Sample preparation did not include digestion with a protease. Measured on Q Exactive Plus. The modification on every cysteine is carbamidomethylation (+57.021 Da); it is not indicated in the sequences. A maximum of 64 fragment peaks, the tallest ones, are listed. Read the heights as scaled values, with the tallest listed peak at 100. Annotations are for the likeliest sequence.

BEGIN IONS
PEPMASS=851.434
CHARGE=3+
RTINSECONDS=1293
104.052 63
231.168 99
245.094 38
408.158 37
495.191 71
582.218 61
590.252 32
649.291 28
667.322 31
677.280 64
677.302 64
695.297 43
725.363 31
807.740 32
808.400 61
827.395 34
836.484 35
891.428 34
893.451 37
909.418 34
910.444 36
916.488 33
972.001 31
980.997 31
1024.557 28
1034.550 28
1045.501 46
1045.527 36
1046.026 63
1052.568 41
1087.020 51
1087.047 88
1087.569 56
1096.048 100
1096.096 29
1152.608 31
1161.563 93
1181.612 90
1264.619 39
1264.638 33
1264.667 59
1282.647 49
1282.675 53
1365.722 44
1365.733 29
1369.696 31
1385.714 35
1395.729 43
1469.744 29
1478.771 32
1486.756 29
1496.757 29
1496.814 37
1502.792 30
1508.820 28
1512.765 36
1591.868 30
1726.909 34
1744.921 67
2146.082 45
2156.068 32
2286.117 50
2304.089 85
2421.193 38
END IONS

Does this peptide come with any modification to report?
Yep: oxidation on M3.

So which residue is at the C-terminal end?
That is leucine or isoleucine (L/I).

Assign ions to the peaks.
mz,ion
104.052,imm M
231.168,y2
245.094,int PM(+15.99)
408.158,int PM(+15.99)Y
495.191,b4
582.218,b5
677.302,b6-H2O
695.297,b6
808.400,b7
891.428,b8-H2O
909.418,b8
916.488,b16^2+
972.001,b17-H2O^2+
980.997,b17^2+
1045.527,b18^2+
1046.026,b18^2+ 13C
1087.047,b19-H2O^2+
1096.048,b19^2+
1161.563,b20^2+
1502.792,b13
1726.909,b15-H2O
1744.921,b15
2304.089,b20-H2O
2421.193,b21

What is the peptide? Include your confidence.
SPM(+15.99)YSIITPNILRLESEETMVL
Match probability: 0.98

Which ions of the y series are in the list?
y2.

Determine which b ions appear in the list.
b4, b5, b6, b7, b8, b13, b15, b16, b17, b18, b19, b20 and b21.

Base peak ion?
The annotation at m/z 1096.048 is b19^2+, which stands for the first 19 residues (SPMYSIITPNILRLESEET), charge 2+.